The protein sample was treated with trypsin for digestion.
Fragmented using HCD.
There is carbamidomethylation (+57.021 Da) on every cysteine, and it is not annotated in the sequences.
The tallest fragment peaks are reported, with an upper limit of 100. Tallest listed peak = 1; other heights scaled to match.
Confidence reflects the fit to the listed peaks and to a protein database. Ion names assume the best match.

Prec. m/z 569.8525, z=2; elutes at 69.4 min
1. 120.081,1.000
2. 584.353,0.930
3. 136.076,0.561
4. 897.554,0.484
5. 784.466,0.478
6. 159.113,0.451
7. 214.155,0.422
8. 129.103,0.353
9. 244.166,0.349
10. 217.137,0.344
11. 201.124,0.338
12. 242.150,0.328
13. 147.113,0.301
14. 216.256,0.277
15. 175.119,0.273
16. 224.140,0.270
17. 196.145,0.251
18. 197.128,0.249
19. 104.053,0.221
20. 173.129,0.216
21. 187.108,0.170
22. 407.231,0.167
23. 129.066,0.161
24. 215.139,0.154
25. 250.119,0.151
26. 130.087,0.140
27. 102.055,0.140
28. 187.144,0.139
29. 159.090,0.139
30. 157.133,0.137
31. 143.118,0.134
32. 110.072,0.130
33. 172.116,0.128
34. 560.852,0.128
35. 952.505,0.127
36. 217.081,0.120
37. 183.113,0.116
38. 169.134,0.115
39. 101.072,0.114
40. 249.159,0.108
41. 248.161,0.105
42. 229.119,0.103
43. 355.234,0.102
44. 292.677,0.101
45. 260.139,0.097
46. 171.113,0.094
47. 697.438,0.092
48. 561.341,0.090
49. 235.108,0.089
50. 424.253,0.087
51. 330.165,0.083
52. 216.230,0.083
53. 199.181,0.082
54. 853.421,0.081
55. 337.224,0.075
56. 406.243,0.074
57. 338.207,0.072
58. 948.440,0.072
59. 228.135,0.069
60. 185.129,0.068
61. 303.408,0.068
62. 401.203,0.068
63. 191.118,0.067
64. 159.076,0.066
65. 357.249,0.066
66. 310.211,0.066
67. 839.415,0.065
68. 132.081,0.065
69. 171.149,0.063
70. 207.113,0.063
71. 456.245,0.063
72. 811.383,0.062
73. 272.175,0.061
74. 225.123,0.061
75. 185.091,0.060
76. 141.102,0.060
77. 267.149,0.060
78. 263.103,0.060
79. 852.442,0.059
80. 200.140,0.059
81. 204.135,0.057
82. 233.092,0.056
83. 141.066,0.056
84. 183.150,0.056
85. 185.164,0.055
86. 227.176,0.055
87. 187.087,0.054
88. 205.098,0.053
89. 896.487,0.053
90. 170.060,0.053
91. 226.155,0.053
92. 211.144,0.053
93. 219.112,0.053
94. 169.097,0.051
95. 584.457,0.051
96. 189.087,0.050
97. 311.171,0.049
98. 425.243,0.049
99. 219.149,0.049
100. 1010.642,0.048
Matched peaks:
175.119 y1+ +R
584.353 y6+
292.677 y6++
697.438 y7+ +I
784.466 y8+ +S
897.554 y9+ +I
1010.642 y10+ +L
242.150 b2+ +QL
355.234 b3+ +I
224.140 b2-H2O+
225.123 b2-NH3+
337.224 b3-H2O+
338.207 b3-NH3+
424.253 b4-H2O+
425.243 b4-NH3+
101.072 a1+
214.155 a2+
560.852 parent-H2O++
561.341 parent-NH3++
Proposed peptides:
1. QLISIPAGLAR | secure
Monoisotopic mass: 1137.6870 Da; Precursor error: +3.0 ppm; Backbone bonds with an ion: 6 of 10; Measured neutral mass: 1137.690 Da; Residues the ladder does not order: P6-A10